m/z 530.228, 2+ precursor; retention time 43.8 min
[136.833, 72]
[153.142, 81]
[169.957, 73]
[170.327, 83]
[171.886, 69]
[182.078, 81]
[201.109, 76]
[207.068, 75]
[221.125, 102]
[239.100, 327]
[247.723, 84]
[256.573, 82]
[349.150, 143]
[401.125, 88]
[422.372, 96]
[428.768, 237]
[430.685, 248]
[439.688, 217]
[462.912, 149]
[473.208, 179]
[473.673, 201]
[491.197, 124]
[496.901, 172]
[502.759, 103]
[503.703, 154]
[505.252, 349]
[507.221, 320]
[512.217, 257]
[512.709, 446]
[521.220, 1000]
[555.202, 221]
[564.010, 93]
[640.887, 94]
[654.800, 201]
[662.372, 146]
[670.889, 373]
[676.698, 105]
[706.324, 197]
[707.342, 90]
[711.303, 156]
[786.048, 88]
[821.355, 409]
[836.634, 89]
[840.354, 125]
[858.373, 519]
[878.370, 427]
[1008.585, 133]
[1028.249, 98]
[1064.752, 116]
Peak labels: 182.078 y1 +Y, 239.100 y2 +G, 555.202 y6, 711.303 y7 +R, 858.373 y8 +F, 349.150 b3 +SNF, 505.252 b4 +R, 706.324 b7 +GGS, 821.355 b8 +D, 878.370 b9 +G, 439.688 b9++, 840.354 y8-H2O, 430.685 b9-H2O++, 521.220 prec-H2O++
Best hit: SNFRGGSDGY
Conf.: secure
Calculated monoisotopic mass: 1058.4417 Da
Explained intensity: 47%
Bond coverage: 6 of 9
Protein: Heterogeneous nuclear ribonucleoproteins A2/B1 (HNRNPA2B1, P22626)
Order not fixed by the main ion series: S1-N2, G5-S7

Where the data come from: The sample was taken from Homo sapiens. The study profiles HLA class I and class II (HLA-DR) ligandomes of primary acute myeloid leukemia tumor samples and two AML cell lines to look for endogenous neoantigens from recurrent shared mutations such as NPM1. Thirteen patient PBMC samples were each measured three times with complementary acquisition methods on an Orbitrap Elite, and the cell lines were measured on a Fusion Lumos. Conditions of this sample: material: peripheral blood mononuclear cells; clinical group: acute myeloid leukemia; extract: HLA-bound peptides (immunoprecipitation). Take into account that no protease digestion was applied to these peptides. Precursors were fragmented using CID.